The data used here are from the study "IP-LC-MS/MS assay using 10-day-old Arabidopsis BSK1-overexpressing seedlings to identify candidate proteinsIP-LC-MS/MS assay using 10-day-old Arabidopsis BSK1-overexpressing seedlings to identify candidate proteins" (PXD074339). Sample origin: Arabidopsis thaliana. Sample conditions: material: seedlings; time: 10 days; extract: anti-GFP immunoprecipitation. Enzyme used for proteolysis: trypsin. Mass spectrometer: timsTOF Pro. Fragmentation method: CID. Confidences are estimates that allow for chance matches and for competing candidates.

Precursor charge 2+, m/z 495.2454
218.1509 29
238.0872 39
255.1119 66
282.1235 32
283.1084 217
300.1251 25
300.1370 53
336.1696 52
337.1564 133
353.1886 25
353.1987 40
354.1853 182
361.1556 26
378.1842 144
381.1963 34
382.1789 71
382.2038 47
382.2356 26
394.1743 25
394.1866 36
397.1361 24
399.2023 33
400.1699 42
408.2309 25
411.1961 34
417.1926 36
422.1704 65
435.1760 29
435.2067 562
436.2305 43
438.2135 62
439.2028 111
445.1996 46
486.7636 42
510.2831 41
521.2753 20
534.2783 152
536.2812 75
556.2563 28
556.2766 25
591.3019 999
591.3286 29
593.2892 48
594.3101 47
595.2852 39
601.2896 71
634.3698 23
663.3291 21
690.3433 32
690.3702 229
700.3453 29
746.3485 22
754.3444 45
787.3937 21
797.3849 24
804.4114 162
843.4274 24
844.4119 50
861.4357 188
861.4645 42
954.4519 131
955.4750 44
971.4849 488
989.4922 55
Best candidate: QGNVGVGC[+57.0215]AK
Match confidence: confident, 99%
Mods: carbamidomethylation on C8
Formula: C39H68N14O14S
Theoretical neutral mass: 988.4760 Da
Error: +0.2 ppm
Share of listed intensity explained: 60%
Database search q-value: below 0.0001
Measured neutral mass: 988.476 Da
Order not fixed by the main ion series: A9-K10
Assigned peaks: 218.1509 -> y(2), 282.1235 -> b(3)-H2O, 283.1084 -> b(3)-NH3, 300.1370 -> b(3), 361.1556 -> y(3)-NH3, 378.1842 -> y(3), 381.1963 -> b(4)-H2O, 382.1789 -> b(4)-NH3, 399.2023 -> b(4), 417.1926 -> y(4)-H2O, 435.2067 -> y(4), 438.2135 -> b(5)-H2O, 439.2028 -> b(5)-NH3, 534.2783 -> y(5), 591.3019 -> y(6), 594.3101 -> b(7)-H2O, 595.2852 -> b(7)-NH3, 690.3702 -> y(7), 754.3444 -> b(8)-H2O, 787.3937 -> y(8)-NH3, 804.4114 -> y(8), 844.4119 -> y(9)-NH3, 861.4357 -> y(9), 989.4922 -> parent